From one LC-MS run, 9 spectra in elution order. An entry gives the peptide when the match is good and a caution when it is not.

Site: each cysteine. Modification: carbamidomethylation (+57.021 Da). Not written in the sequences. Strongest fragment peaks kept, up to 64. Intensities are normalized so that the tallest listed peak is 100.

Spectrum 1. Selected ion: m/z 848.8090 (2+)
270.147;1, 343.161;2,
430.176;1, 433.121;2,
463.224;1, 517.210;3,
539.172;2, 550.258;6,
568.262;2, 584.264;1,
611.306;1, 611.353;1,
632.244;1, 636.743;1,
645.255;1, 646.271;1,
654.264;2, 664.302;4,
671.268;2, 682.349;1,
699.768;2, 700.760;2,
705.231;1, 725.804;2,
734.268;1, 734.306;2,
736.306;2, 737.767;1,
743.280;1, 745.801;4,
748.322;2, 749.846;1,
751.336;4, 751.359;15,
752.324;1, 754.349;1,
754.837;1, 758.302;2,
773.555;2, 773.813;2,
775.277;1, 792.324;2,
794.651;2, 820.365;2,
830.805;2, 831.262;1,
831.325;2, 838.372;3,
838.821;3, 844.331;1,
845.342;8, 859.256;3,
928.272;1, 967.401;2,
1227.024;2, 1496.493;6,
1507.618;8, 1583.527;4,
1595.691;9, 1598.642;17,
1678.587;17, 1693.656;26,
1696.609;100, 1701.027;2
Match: ISSCS[Phospho]DESSNSNSSR
Confidence: strong, 90%
Could also be: ISS[Phospho]CSDESSNSNSSR, very weak, 10%
Too few site-determining ions to place the modification firmly.
Peak labels, taking the likeliest candidate:
270.147;1 (b3-H2O), 343.161;2 (?),
430.176;1 (b4-H2O), 433.121;2 (?),
463.224;1 (y4), 517.210;3 (b5-H3PO4),
539.172;2 (?), 550.258;6 (y5),
568.262;2 (?), 584.264;1 (?),
611.306;1 (?), 611.353;1 (?),
632.244;1 (b6-H3PO4), 636.743;1 (?),
645.255;1 (?), 646.271;1 (?),
654.264;2 (?), 664.302;4 (y6),
671.268;2 (?), 682.349;1 (?),
699.768;2 (y13-H3PO4 2+), 700.760;2 (?),
705.231;1 (y12 2+), 725.804;2 (?),
734.268;1 (?), 734.306;2 (y7-NH3),
736.306;2 (?), 737.767;1 (?),
743.280;1 (y14-H3PO4 2+), 745.801;4 (?),
748.322;2 (?), 749.846;1 (?),
751.336;4 (y7), 751.359;15 (?),
752.324;1 (?), 754.349;1 (?),
754.837;1 (?), 758.302;2 (?),
773.555;2 (?), 773.813;2 (?),
775.277;1 (?), 792.324;2 (?),
794.651;2 (?), 820.365;2 (y8-H2O),
830.805;2 (?), 831.262;1 (a7),
831.325;2 (?), 838.372;3 (y8),
838.821;3 (?), 844.331;1 (?),
845.342;8 (?), 859.256;3 (b7),
928.272;1 (b8-H2O), 967.401;2 (y9),
1227.024;2 (?), 1496.493;6 (y13),
1507.618;8 (?), 1583.527;4 (y14),
1595.691;9 (?), 1598.642;17 (?),
1678.587;17 (?), 1693.656;26 (?),
1696.609;100 (p), 1701.027;2 (?)

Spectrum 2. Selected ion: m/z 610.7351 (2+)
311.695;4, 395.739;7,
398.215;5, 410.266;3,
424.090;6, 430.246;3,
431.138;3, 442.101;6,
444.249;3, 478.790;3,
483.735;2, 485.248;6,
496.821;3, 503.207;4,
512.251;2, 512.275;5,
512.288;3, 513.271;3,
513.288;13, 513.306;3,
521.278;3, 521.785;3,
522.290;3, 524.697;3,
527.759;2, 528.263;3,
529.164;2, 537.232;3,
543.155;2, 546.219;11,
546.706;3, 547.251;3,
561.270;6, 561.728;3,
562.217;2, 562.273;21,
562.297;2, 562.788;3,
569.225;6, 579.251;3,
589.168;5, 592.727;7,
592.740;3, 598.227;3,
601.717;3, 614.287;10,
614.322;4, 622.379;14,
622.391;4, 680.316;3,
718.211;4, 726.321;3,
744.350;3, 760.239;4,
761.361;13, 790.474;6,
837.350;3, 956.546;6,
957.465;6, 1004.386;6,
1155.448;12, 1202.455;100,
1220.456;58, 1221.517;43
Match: ESY[Phospho]FESHNK
Confidence: strong, 90%
Peak labels:
311.695;4 (?), 395.739;7 (?),
398.215;5 (y3), 410.266;3 (?),
424.090;6 (?), 430.246;3 (?),
431.138;3 (?), 442.101;6 (b3-H2O),
444.249;3 (?), 478.790;3 (?),
483.735;2 (?), 485.248;6 (y4),
496.821;3 (?), 503.207;4 (?),
512.251;2 (?), 512.275;5 (?),
512.288;3 (?), 513.271;3 (?),
513.288;13 (?), 513.306;3 (?),
521.278;3 (?), 521.785;3 (?),
522.290;3 (?), 524.697;3 (?),
527.759;2 (?), 528.263;3 (?),
529.164;2 (b8-NH3 2+), 537.232;3 (?),
543.155;2 (?), 546.219;11 (y8 2+),
546.706;3 (?), 547.251;3 (?),
561.270;6 (?), 561.728;3 (?),
562.217;2 (?), 562.273;21 (?),
562.297;2 (?), 562.788;3 (?),
569.225;6 (?), 579.251;3 (?),
589.168;5 (b4-H2O), 592.727;7 (?),
592.740;3 (?), 598.227;3 (?),
601.717;3 (?), 614.287;10 (y5),
614.322;4 (?), 622.379;14 (?),
622.391;4 (?), 680.316;3 (?),
718.211;4 (b5-H2O), 726.321;3 (?),
744.350;3 (?), 760.239;4 (?),
761.361;13 (y6), 790.474;6 (?),
837.350;3 (?), 956.546;6 (?),
957.465;6 (?), 1004.386;6 (y7),
1155.448;12 (?), 1202.455;100 (?),
1220.456;58 (p), 1221.517;43 (?)

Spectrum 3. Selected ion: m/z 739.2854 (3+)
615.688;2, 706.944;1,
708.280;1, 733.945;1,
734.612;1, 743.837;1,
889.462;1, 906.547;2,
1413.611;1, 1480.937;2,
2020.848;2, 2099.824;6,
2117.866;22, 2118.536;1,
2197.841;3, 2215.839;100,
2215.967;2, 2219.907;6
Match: DNSNS[Phospho]DS[Phospho]EGEDRRPAGPPR
Confidence: very weak, 20%
Could also be: DNS[Phospho]NSDS[Phospho]EGEDRRPAGPPR, very weak, 20%; DNS[Phospho]NS[Phospho]DSEGEDRRPAGPPR, very weak, 20%; none of these, weak, 40%
Too few site-determining ions to place the modification firmly.
Peak labels, taking the likeliest candidate:
615.688;2 (?), 706.944;1 (?),
708.280;1 (?), 733.945;1 (?),
734.612;1 (?), 743.837;1 (y13-NH3 2+),
889.462;1 (?), 906.547;2 (y8),
1413.611;1 (?), 1480.937;2 (?),
2020.848;2 (?), 2099.824;6 (?),
2117.866;22 (?), 2118.536;1 (?),
2197.841;3 (?), 2215.839;100 (p),
2215.967;2 (?), 2219.907;6 (?)

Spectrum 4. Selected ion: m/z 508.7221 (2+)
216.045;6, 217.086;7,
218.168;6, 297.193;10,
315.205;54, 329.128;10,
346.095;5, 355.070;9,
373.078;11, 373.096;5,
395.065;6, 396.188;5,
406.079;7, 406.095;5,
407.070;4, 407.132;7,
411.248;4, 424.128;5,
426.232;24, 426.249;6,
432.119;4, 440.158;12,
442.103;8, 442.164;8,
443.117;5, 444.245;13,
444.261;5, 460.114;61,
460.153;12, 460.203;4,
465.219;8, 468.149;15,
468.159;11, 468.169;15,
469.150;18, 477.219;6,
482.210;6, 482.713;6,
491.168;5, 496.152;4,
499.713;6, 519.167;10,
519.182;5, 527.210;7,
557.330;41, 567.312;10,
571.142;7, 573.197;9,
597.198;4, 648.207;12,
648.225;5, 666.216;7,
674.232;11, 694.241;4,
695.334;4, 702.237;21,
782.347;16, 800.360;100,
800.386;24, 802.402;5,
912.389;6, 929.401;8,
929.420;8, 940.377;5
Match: SEY[Phospho]IEPAK
Confidence: very strong, 99%
Peak labels:
216.045;6 (?), 217.086;7 (b2),
218.168;6 (?), 297.193;10 (y3-H2O),
315.205;54 (y3), 329.128;10 (?),
346.095;5 (?), 355.070;9 (internal EY[Phospho]-H2O),
373.078;11 (internal EY[Phospho]), 373.096;5 (?),
395.065;6 (?), 396.188;5 (?),
406.079;7 (?), 406.095;5 (?),
407.070;4 (?), 407.132;7 (?),
411.248;4 (?), 424.128;5 (?),
426.232;24 (y4-H2O), 426.249;6 (?),
432.119;4 (a3), 440.158;12 (?),
442.103;8 (b3-H2O), 442.164;8 (?),
443.117;5 (?), 444.245;13 (y4),
444.261;5 (?), 460.114;61 (b3),
460.153;12 (?), 460.203;4 (?),
465.219;8 (?), 468.149;15 (?),
468.159;11 (?), 468.169;15 (?),
469.150;18 (?), 477.219;6 (?),
482.210;6 (?), 482.713;6 (?),
491.168;5 (?), 496.152;4 (?),
499.713;6 (p-H2O 2+), 519.167;10 (?),
519.182;5 (?), 527.210;7 (?),
557.330;41 (y5), 567.312;10 (?),
571.142;7 (?), 573.197;9 (b4),
597.198;4 (?), 648.207;12 (?),
648.225;5 (?), 666.216;7 (?),
674.232;11 (?), 694.241;4 (?),
695.334;4 (?), 702.237;21 (b5),
782.347;16 (y6-H2O), 800.360;100 (y6),
800.386;24 (?), 802.402;5 (?),
912.389;6 (y7-NH3), 929.401;8 (y7),
929.420;8 (?), 940.377;5 (?)

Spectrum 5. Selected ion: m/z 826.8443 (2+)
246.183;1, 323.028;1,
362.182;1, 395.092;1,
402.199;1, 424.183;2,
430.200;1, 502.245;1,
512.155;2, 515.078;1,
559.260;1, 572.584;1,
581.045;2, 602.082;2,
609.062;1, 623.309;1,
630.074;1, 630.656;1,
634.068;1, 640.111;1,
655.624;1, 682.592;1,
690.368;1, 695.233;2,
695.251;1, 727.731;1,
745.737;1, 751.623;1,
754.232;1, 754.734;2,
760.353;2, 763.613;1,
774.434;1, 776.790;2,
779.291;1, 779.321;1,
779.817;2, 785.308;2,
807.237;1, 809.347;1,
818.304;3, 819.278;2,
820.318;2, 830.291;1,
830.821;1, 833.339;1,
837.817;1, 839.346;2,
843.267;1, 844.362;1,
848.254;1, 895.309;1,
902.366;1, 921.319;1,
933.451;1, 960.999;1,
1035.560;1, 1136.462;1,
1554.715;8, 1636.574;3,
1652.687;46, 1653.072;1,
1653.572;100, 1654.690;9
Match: GSGDISSDSIDHS[Phospho]PAK
Confidence: weak, 50%
Could also be: none of these, weak, 50%
Peak labels:
246.183;1 (?), 323.028;1 (?),
362.182;1 (?), 395.092;1 (?),
402.199;1 (a5), 424.183;2 (?),
430.200;1 (b5), 502.245;1 (?),
512.155;2 (?), 515.078;1 (?),
559.260;1 (?), 572.584;1 (?),
581.045;2 (?), 602.082;2 (?),
609.062;1 (?), 623.309;1 (?),
630.074;1 (?), 630.656;1 (?),
634.068;1 (?), 640.111;1 (?),
655.624;1 (?), 682.592;1 (?),
690.368;1 (?), 695.233;2 (?),
695.251;1 (?), 727.731;1 (?),
745.737;1 (?), 751.623;1 (?),
754.232;1 (?), 754.734;2 (?),
760.353;2 (?), 763.613;1 (?),
774.434;1 (?), 776.790;2 (?),
779.291;1 (?), 779.321;1 (?),
779.817;2 (?), 785.308;2 (?),
807.237;1 (?), 809.347;1 (?),
818.304;3 (?), 819.278;2 (?),
820.318;2 (?), 830.291;1 (?),
830.821;1 (?), 833.339;1 (?),
837.817;1 (?), 839.346;2 (?),
843.267;1 (?), 844.362;1 (?),
848.254;1 (?), 895.309;1 (?),
902.366;1 (?), 921.319;1 (?),
933.451;1 (?), 960.999;1 (?),
1035.560;1 (?), 1136.462;1 (y10),
1554.715;8 (?), 1636.574;3 (?),
1652.687;46 (p), 1653.072;1 (?),
1653.572;100 (?), 1654.690;9 (?)

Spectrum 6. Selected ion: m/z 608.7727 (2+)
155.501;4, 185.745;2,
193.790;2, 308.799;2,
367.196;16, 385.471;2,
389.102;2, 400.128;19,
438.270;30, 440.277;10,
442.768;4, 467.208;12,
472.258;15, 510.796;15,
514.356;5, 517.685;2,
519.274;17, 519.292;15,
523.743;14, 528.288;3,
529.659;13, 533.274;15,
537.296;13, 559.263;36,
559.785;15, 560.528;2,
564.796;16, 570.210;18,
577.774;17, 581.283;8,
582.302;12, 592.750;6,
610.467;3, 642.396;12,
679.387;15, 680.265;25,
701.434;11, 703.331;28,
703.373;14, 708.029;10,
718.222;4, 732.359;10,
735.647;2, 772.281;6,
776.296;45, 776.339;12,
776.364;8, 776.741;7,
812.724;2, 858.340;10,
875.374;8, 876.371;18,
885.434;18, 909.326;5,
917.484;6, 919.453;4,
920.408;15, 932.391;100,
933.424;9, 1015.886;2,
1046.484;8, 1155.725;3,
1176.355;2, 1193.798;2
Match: GNLGVY[Phospho]QETR
Confidence: strong, 90%
Peak labels:
155.501;4 (?), 185.745;2 (?),
193.790;2 (?), 308.799;2 (?),
367.196;16 (?), 385.471;2 (?),
389.102;2 (?), 400.128;19 (internal GVY[Phospho]),
438.270;30 (?), 440.277;10 (?),
442.768;4 (?), 467.208;12 (?),
472.258;15 (?), 510.796;15 (?),
514.356;5 (?), 517.685;2 (?),
519.274;17 (?), 519.292;15 (?),
523.743;14 (?), 528.288;3 (?),
529.659;13 (?), 533.274;15 (y4),
537.296;13 (?), 559.263;36 (?),
559.785;15 (p-H3PO4 2+), 560.528;2 (?),
564.796;16 (?), 570.210;18 (?),
577.774;17 (?), 581.283;8 (?),
582.302;12 (?), 592.750;6 (?),
610.467;3 (?), 642.396;12 (?),
679.387;15 (?), 680.265;25 (?),
701.434;11 (?), 703.331;28 (?),
703.373;14 (?), 708.029;10 (?),
718.222;4 (?), 732.359;10 (?),
735.647;2 (?), 772.281;6 (?),
776.296;45 (y5), 776.339;12 (?),
776.364;8 (?), 776.741;7 (?),
812.724;2 (?), 858.340;10 (y6-NH3),
875.374;8 (y6), 876.371;18 (?),
885.434;18 (?), 909.326;5 (?),
917.484;6 (?), 919.453;4 (?),
920.408;15 (?), 932.391;100 (y7),
933.424;9 (?), 1015.886;2 (?),
1046.484;8 (?), 1155.725;3 (?),
1176.355;2 (?), 1193.798;2 (?)

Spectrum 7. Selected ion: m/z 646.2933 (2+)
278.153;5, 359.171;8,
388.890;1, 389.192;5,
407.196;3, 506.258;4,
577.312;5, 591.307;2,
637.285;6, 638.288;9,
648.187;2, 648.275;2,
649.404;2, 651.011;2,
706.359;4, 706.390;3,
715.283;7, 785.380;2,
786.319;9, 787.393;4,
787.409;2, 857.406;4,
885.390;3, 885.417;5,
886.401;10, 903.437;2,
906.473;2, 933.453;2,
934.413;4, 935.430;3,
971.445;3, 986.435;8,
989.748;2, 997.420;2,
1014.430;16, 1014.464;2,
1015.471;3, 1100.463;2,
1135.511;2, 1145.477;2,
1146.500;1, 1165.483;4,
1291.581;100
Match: RSDLY[Phospho]AVEMK
Confidence: very strong, 98%
Peak labels:
278.153;5 (y2), 359.171;8 (b3),
388.890;1 (?), 389.192;5 (y3-H2O),
407.196;3 (y3), 506.258;4 (y4),
577.312;5 (?), 591.307;2 (?),
637.285;6 (p-H2O 2+), 638.288;9 (?),
648.187;2 (?), 648.275;2 (?),
649.404;2 (?), 651.011;2 (?),
706.359;4 (?), 706.390;3 (?),
715.283;7 (b5), 785.380;2 (?),
786.319;9 (b6), 787.393;4 (?),
787.409;2 (?), 857.406;4 (?),
885.390;3 (b7), 885.417;5 (?),
886.401;10 (?), 903.437;2 (?),
906.473;2 (?), 933.453;2 (?),
934.413;4 (?), 935.430;3 (?),
971.445;3 (?), 986.435;8 (a8),
989.748;2 (?), 997.420;2 (?),
1014.430;16 (b8), 1014.464;2 (?),
1015.471;3 (?), 1100.463;2 (?),
1135.511;2 (?), 1145.477;2 (b9),
1146.500;1 (?), 1165.483;4 (?),
1291.581;100 (p)

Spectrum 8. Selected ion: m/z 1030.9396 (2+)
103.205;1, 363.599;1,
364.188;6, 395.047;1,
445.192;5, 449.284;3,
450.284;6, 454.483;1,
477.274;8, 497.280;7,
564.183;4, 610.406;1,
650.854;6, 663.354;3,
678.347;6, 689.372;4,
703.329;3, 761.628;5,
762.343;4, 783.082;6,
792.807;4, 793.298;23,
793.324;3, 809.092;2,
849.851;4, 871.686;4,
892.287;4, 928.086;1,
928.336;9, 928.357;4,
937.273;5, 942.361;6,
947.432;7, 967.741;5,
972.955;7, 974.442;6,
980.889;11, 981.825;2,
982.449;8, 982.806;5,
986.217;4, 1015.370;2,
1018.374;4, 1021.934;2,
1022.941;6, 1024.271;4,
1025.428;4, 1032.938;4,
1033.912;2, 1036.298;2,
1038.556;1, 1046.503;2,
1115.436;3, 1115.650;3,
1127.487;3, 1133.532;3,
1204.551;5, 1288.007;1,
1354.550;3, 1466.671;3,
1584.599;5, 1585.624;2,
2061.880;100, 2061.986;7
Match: ISYIPDEEVSS[Phospho]PS[Phospho]PPQR
Confidence: strong, 90%
Peak labels:
103.205;1 (?), 363.599;1 (?),
364.188;6 (b3), 395.047;1 (?),
445.192;5 (?), 449.284;3 (?),
450.284;6 (?), 454.483;1 (?),
477.274;8 (b4), 497.280;7 (y4),
564.183;4 (?), 610.406;1 (?),
650.854;6 (?), 663.354;3 (y6-H3PO4),
678.347;6 (?), 689.372;4 (?),
703.329;3 (?), 761.628;5 (?),
762.343;4 (?), 783.082;6 (?),
792.807;4 (y13 2+), 793.298;23 (?),
793.324;3 (?), 809.092;2 (?),
849.851;4 (?), 871.686;4 (?),
892.287;4 (?), 928.086;1 (?),
928.336;9 (y7), 928.357;4 (?),
937.273;5 (?), 942.361;6 (?),
947.432;7 (b8), 967.741;5 (?),
972.955;7 (?), 974.442;6 (?),
980.889;11 (?), 981.825;2 (?),
982.449;8 (?), 982.806;5 (?),
986.217;4 (?), 1015.370;2 (y8),
1018.374;4 (?), 1021.934;2 (p-H2O 2+),
1022.941;6 (?), 1024.271;4 (?),
1025.428;4 (?), 1032.938;4 (?),
1033.912;2 (?), 1036.298;2 (?),
1038.556;1 (?), 1046.503;2 (b9),
1115.436;3 (?), 1115.650;3 (?),
1127.487;3 (?), 1133.532;3 (b10),
1204.551;5 (?), 1288.007;1 (?),
1354.550;3 (?), 1466.671;3 (?),
1584.599;5 (y13), 1585.624;2 (?),
2061.880;100 (?), 2061.986;7 (?)

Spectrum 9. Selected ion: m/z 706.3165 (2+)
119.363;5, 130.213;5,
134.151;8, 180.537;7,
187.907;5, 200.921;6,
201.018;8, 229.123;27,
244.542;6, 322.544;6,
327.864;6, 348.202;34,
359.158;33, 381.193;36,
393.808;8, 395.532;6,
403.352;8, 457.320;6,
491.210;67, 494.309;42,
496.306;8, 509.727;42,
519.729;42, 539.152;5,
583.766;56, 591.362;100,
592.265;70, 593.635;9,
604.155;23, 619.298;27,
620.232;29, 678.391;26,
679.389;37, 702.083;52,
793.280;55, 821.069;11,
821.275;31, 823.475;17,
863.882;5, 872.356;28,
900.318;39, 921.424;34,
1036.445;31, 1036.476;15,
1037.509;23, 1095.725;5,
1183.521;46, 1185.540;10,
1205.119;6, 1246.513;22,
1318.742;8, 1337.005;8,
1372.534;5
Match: DLFDY[Phospho]SPPLHK
Confidence: very strong, 99%
Peak labels:
119.363;5 (?), 130.213;5 (?),
134.151;8 (?), 180.537;7 (?),
187.907;5 (?), 200.921;6 (?),
201.018;8 (?), 229.123;27 (b2),
244.542;6 (?), 322.544;6 (?),
327.864;6 (?), 348.202;34 (internal PLH),
359.158;33 (?), 381.193;36 (?),
393.808;8 (?), 395.532;6 (?),
403.352;8 (?), 457.320;6 (?),
491.210;67 (b4), 494.309;42 (y4),
496.306;8 (?), 509.727;42 (y8-H2O 2+),
519.729;42 (?), 539.152;5 (?),
583.766;56 (?), 591.362;100 (y5),
592.265;70 (y9 2+), 593.635;9 (?),
604.155;23 (?), 619.298;27 (?),
620.232;29 (?), 678.391;26 (y6),
679.389;37 (?), 702.083;52 (?),
793.280;55 (a6), 821.069;11 (?),
821.275;31 (b6), 823.475;17 (?),
863.882;5 (?), 872.356;28 (?),
900.318;39 (b7-H2O), 921.424;34 (y7),
1036.445;31 (y8), 1036.476;15 (?),
1037.509;23 (?), 1095.725;5 (?),
1183.521;46 (y9), 1185.540;10 (?),
1205.119;6 (?), 1246.513;22 (?),
1318.742;8 (?), 1337.005;8 (?),
1372.534;5 (?)

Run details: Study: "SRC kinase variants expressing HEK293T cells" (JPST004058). The sample originates from Homo sapiens. Sample details: strain: HEK293T; material: cell lysate; extract: TiO2 phosphopeptide enrichment. Enzyme used for proteolysis: trypsin.